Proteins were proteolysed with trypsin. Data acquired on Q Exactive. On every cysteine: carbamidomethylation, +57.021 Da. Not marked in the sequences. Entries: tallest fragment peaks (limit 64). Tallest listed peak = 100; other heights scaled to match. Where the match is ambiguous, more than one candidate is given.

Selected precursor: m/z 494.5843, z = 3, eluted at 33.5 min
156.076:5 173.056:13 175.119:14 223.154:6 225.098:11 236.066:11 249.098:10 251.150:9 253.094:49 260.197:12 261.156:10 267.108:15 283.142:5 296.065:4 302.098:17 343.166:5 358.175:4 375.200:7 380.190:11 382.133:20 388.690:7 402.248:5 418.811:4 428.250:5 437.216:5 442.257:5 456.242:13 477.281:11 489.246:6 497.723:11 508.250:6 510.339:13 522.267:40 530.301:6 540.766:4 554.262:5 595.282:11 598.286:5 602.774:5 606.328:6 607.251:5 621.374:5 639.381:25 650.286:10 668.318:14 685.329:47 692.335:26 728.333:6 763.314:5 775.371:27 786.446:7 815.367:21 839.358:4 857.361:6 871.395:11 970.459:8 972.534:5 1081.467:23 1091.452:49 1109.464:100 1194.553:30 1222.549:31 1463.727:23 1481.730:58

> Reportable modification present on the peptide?
None.

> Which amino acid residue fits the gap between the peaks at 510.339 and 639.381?
The spacing comes out at 129.042. That corresponds to glutamate (E), residue mass 129.043.

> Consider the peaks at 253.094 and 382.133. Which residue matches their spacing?
The residue mass of glutamate (E) is 129.043, which matches the gap of 129.039.

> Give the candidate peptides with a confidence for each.
DHEKDAFEHIIK
Match probability: 0.99

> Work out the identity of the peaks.
y2 = 260.20; y4 = 510.34; y5 = 639.38; y6 = 786.45; y11³⁺ = 456.24; b2 = 253.09; b3 = 382.13; b9 = 1109.46; b10 = 1222.55; b11²⁺ = 668.32; y5-H2O = 621.37; y10-H2O²⁺ = 606.33; b5-H2O = 607.25; b9-H2O = 1091.45; b10-H2O²⁺ = 602.77; a2 = 225.10; a9 = 1081.47; a10 = 1194.55; parent = 1481.73; int(EHI) = 380.19